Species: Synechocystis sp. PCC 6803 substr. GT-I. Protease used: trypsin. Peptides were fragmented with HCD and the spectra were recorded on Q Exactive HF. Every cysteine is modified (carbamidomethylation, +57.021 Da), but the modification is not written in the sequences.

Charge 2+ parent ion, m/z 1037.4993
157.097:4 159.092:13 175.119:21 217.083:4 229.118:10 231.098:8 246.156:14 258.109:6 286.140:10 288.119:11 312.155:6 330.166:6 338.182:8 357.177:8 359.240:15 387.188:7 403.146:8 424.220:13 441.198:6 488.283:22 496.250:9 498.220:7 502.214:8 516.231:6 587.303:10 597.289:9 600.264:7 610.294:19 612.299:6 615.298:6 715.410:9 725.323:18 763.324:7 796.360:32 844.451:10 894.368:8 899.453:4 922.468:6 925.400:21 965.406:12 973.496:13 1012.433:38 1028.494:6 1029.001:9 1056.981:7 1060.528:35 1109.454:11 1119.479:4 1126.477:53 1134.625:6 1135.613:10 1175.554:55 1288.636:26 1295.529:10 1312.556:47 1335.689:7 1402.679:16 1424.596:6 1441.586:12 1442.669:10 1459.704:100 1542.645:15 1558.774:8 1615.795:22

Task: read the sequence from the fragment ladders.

The uncharged mass of the precursor at m/z 1037.4993 (2+) is 2072.984 Da.

y ladder from the C-terminus, baseline water + proton = 19.018:
y1 175.119: +156.101 = R
y2 246.156: +71.037 = A
y3 359.240: +113.084 = L/I
y4 488.283: +129.043 = E
y6 715.410: +227.127 = tentatively A + R, or L/I + N, or Q + V, order unknown
y7 844.451: +129.041 = E
y8 973.496: +129.045 = E
y9 1060.528: +87.032 = S
y10 1175.554: +115.026 = D
y11 1288.636: +113.082 = L/I
y12 1402.679: +114.043 = N
y13 1459.704: +57.025 = G
y14 1558.774: +99.070 = V
y15 1615.795: +57.021 = G
Difference between MH+ and the last y ion: 458.20 = an unresolved gap

b series, read from the N-terminus, beginning at a proton (1.007):
b2 229.118: +228.111 = tentatively D + L/I, or E + V, or M + P, order unknown
b3 330.166: +101.048 = T
b? 516.231: +186.065 = tentatively W, or A + D, or E + G, order unknown
b? 615.298: +99.067 = V
b? 899.453: +284.155 = tentatively Q + R, order unknown

Across the two ladders, b 330.166 to the complement of y 1615.795: 129.04 = E

Partial sequence: [228.111 Da]TEGVGNLDSEE[227.127 Da]ELAR. Each L may be isoleucine.

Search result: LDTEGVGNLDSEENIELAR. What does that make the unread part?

LD weighs 228.111, for the gap of 228.111.
NI weighs 227.127, for the gap of 227.127.
Total: 2072.986 Da calculated, 2072.984 Da from the precursor.

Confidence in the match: 99%
What each peak is:
  1459.704 y13
  1175.554 y10
  1060.528 y9
  1288.636 y11
  1615.795 y15
  488.283 y4
  175.119 y1
  1402.679 y12
  359.240 y3
  246.156 y2
  973.496 y8
  288.119 int TEG
  229.118 b2
  844.451 y7
  587.303 a6
  1442.669 y13-NH3
  715.410 y6
  597.289 b6-H2O
  1029.001 parent-H2O²⁺ isotope
  403.146 int DTEG
  1558.774 y14
  231.098 int TE
  387.188 int TEGV
  498.220 b5-H2O
  312.155 b3-H2O
  441.198 b4-H2O
  516.231 b5
  330.166 b3
  615.298 b6
  1028.494 parent-H2O²⁺
  899.453 b9
  217.083 int DT
Another precursor seems to contribute: VGEAGADYMAATADTM[+15.9949]TEWNSEADNSAYR/3 at m/z 1038.43, with b2 157.097, b3 286.140, y2 338.182, b4 357.177, y4 496.250, b7 600.264, y5 610.294, y6 725.323, b8 763.324, y7 796.360, b9 894.368, y8 925.400, b10 965.406, y9 1012.433, y10 1126.477, y11 1312.556, b15 1424.596, y13 1542.645